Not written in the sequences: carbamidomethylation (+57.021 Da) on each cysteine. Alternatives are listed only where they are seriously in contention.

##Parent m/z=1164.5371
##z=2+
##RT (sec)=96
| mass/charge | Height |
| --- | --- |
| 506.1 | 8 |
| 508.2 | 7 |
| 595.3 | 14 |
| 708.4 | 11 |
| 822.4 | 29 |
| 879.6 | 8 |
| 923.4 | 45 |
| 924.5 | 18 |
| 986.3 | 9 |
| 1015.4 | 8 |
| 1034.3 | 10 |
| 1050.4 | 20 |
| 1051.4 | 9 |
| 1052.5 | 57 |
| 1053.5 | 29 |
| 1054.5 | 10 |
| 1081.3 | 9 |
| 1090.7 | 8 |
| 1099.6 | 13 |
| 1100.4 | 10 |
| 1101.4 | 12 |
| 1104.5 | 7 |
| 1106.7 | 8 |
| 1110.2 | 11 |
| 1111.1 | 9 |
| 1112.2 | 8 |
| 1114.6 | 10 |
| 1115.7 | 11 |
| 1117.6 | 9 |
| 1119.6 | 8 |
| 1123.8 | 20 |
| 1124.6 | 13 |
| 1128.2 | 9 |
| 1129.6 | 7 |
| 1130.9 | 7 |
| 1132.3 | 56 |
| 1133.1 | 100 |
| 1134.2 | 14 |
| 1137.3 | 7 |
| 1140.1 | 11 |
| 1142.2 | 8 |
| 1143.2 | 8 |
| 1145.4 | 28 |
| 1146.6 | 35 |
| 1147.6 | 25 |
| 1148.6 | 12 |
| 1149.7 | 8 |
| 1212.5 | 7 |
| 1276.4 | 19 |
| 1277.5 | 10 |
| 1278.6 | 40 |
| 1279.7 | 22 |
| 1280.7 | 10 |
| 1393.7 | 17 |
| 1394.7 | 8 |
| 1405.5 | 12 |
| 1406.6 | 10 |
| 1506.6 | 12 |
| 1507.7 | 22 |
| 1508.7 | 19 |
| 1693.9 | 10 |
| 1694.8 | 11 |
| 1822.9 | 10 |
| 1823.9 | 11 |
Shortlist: {"M(ox)KDDEWNDIIETNLSSVFR": 0.50, "M(ox)KDDEWNDILETNLSSVFR": 0.50}
Mass alone cannot separate the I and L versions.
Labelled peaks (first sequence):
508.2	y4
595.3	y5
708.4	y6
822.4	y7
923.4	y8
1052.5	y9
1278.6	y11
1393.7	y12
1507.7	y13
1693.9	y14
1822.9	y15
506.1	b4
1050.4	b8
1276.4	b10
1405.5	b11
1506.6	b12
1145.4	b9-H2O
924.5	y8 isotope
1051.4	b8 isotope
1053.5	y9 isotope
1277.5	b10 isotope
1279.7	y11 isotope
1394.7	y12 isotope
1406.6	b11 isotope
1508.7	y13 isotope
1694.8	y14 isotope
1823.9	y15 isotope

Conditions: Enzyme: trypsin. The instrument in this experiment was LTQ Orbitrap Velos. Low-resolution MS/MS; allow 0.5 m/z on fragment masses.